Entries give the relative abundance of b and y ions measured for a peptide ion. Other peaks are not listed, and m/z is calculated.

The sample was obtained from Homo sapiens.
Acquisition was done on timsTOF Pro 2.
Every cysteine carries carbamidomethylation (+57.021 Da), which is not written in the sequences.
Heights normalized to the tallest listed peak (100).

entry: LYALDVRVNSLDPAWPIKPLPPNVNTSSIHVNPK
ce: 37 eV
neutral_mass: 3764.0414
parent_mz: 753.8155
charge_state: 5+
ions:
  277.155: 100  # b2
  594.336: 70  # y5
  703.873: 100  # y13++
  752.399: 71  # y14++
  794.452: 64  # y7
  982.532: 90  # y9
  1096.575: 71  # y10
  1155.142: 85  # y21++
  1195.643: 66  # y11
  1503.791: 42  # y14

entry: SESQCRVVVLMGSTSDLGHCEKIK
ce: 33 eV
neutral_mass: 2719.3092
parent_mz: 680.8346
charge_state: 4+
ions:
  260.197: 8  # y2
  304.114: 6  # b3
  374.656: 14  # b6++
  388.292: 10  # y3
  407.716: 14  # y6++
  424.190: 16  # b7++
  432.173: 11  # b4
  473.724: 38  # b8++
  492.768: 11  # y8++
  517.334: 6  # y4
  523.258: 24  # b9++
  550.282: 20  # y9++
  579.800: 10  # b10++
  593.798: 11  # y10++
  644.322: 19  # y11++
  645.321: 20  # b11++
  677.365: 17  # y5
  687.838: 15  # y12++
  716.348: 100  # y13++
  717.347: 18  # b13++
  748.304: 2  # b6
  767.871: 7  # b14++
  781.869: 45  # y14++
  814.424: 8  # y6
  838.411: 67  # y15++
  847.373: 26  # b7
  871.445: 20  # y7
  887.945: 21  # y16++
  937.479: 14  # y17++
  946.441: 32  # b8
  984.530: 6  # y8
  987.013: 9  # y18++
  1045.510: 10  # b9
  1099.556: 7  # y9
  1158.594: 5  # b10
  1186.589: 7  # y10
  1287.609: 3  # b23++
  1287.636: 8  # y11
  1289.634: 5  # b11
  1374.668: 6  # y12
  1431.690: 7  # y13
  1433.688: 7  # b13
  1562.730: 7  # y14

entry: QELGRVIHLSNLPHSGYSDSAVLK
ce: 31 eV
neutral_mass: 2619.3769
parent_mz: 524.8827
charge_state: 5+
ions:
  260.197: 46  # y2
  359.265: 88  # y3
  428.214: 29  # b4
  430.302: 57  # y4
  467.267: 69  # b8++
  517.334: 75  # y5
  523.809: 74  # b9++
  567.325: 49  # b10++
  582.288: 87  # y11++
  584.315: 100  # b5
  624.346: 44  # b11++
  630.815: 6  # y12++
  632.361: 31  # y6
  680.888: 69  # b12++
  719.393: 61  # y7
  796.468: 24  # b7
  841.460: 37  # b15++
  869.971: 41  # b16++
  882.457: 46  # y8
  939.478: 33  # y9
  1026.510: 26  # y10
  1052.532: 57  # b19++
  1260.622: 35  # y12

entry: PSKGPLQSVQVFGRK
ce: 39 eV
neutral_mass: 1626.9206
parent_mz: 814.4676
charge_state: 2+
ions:
  507.304: 89  # y4
  606.372: 59  # y5
  708.404: 100  # b7
  734.431: 16  # y6
  833.499: 28  # y7
  1022.563: 49  # b10
  1048.590: 75  # y9
  1121.631: 66  # b11
  1258.727: 49  # y11
  1268.700: 90  # b12
  1315.748: 65  # y12
  1325.721: 65  # b13

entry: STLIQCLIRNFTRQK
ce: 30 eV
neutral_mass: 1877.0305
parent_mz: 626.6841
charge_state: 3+
ions:
  302.171: 28  # b3
  415.255: 19  # b4
  475.270: 16  # y7++
  531.812: 23  # y8++
  532.320: 27  # y4
  543.310: 29  # b9++
  588.354: 26  # y9++
  600.332: 26  # b10++
  668.369: 18  # y10++
  724.390: 26  # b12++
  732.399: 100  # y11++
  788.941: 61  # y12++
  793.432: 18  # y6
  816.428: 15  # b7
  845.483: 65  # y13++
  866.470: 18  # b14++
  896.007: 21  # y14++
  1085.614: 14  # b9

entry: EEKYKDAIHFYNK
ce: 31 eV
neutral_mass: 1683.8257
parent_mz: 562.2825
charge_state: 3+
ions:
  259.092: 43  # b2
  261.156: 89  # y2
  354.677: 100  # y5++
  387.187: 48  # b3
  411.219: 32  # y6++
  424.219: 37  # y3
  446.737: 54  # y7++
  504.251: 32  # y8++
  550.251: 30  # b4
  557.780: 45  # b9++
  568.298: 41  # y9++
  571.287: 96  # y4
  631.314: 34  # b10++
  649.830: 72  # y10++
  678.346: 39  # b5
  708.346: 67  # y5
  712.846: 55  # b11++
  713.878: 50  # y11++
  769.867: 48  # b12++
  778.399: 61  # y12++
  821.430: 28  # y6
  864.410: 44  # b7
  892.468: 18  # y7
  977.494: 29  # b8
  1007.495: 41  # y8
  1114.553: 25  # b9
  1135.589: 22  # y9

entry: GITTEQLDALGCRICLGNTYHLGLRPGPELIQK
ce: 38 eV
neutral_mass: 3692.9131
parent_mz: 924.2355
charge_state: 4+
ions:
  272.160: 39  # b3
  501.340: 64  # y4
  502.251: 79  # b5
  630.309: 57  # b6
  743.393: 51  # b7
  810.965: 100  # y14++
  858.420: 91  # b8
  929.457: 82  # b9
  947.021: 84  # y17++
  1042.542: 86  # b10
  1083.578: 43  # y19++
  1207.716: 71  # y11
  1259.594: 33  # b12

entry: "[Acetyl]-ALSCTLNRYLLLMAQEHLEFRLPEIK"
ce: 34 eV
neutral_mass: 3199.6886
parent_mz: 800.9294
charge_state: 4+
ions:
  227.139: 58  # b2
  314.171: 90  # b3
  451.777: 96  # y7++
  479.742: 68  # b8++
  561.274: 98  # b9++
  617.816: 22  # b10++
  641.369: 63  # y10++
  674.358: 65  # b11++
  688.333: 57  # b6
  705.891: 11  # y11++
  730.900: 40  # b12++
  769.920: 48  # y12++
  796.420: 32  # b13++
  802.376: 64  # b7
  805.438: 73  # y13++
  870.959: 23  # y14++
  927.501: 77  # y15++
  958.477: 77  # b8
  984.043: 100  # y16++
  1031.588: 83  # y8
  1040.585: 88  # y17++
  1121.541: 73  # b9
  1234.625: 66  # b10
  1281.731: 46  # y10
  1347.709: 10  # b11

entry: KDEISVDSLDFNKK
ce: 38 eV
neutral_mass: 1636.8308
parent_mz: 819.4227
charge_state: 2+
ions:
  389.251: 100  # y3
  486.256: 81  # b4
  536.319: 65  # y4
  573.288: 44  # b5
  651.346: 78  # y5
  672.356: 31  # b6
  764.430: 40  # y6
  787.383: 78  # b7
  851.462: 57  # y7
  966.489: 49  # y8
  987.499: 57  # b9
  1065.557: 31  # y9
  1102.526: 75  # b10
  1152.589: 97  # y10
  1363.638: 47  # b12
  1394.716: 77  # y12
  1491.733: 42  # b13

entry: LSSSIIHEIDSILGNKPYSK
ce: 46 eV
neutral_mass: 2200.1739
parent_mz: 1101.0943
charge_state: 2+
ions:
  397.208: 100  # y3
  494.261: 86  # y4
  601.356: 39  # b6
  622.356: 49  # y5
  906.504: 66  # y8
  980.541: 16  # b9
  1095.568: 46  # b10
  1106.620: 8  # y10

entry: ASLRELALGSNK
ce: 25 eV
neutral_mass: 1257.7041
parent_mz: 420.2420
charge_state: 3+
ions:
  405.209: 26  # y4
  518.293: 50  # y5
  550.825: 65  # y10++
  557.304: 54  # b5
  589.330: 45  # y6
  594.341: 100  # y11++
  670.388: 65  # b6
  741.425: 58  # b7
  998.563: 34  # b10

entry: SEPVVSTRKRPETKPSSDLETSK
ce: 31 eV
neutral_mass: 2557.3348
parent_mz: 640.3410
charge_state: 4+
ions:
  570.828: 71  # b10++
  683.875: 53  # b12++
  692.346: 61  # y6
  700.351: 100  # b7
  779.378: 40  # y7
  798.447: 97  # b14++
  866.410: 46  # y8

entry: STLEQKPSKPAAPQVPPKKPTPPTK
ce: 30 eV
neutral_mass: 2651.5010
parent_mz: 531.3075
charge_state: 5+
ions:
  345.213: 15  # y3
  431.214: 70  # b4
  442.266: 81  # y4
  497.308: 76  # y9++
  500.277: 67  # b9++
  543.314: 63  # y5
  545.835: 100  # y10++
  640.366: 49  # y6
  659.398: 47  # y12++
  668.367: 46  # b13++
  687.367: 37  # b6
  707.924: 46  # y13++
  732.396: 59  # b14++
  784.420: 57  # b7
  827.488: 81  # y16++
  871.452: 41  # b8
  896.556: 39  # y8
  993.609: 39  # y9
  1090.662: 30  # y10

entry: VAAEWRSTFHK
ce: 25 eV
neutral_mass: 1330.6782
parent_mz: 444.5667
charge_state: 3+
ions:
  388.214: 59  # y6++
  481.254: 64  # y7++
  545.775: 56  # y8++
  581.294: 100  # y9++
  616.812: 65  # y10++
  619.320: 34  # y5
  775.421: 30  # y6
  901.453: 34  # b8
  961.500: 30  # y7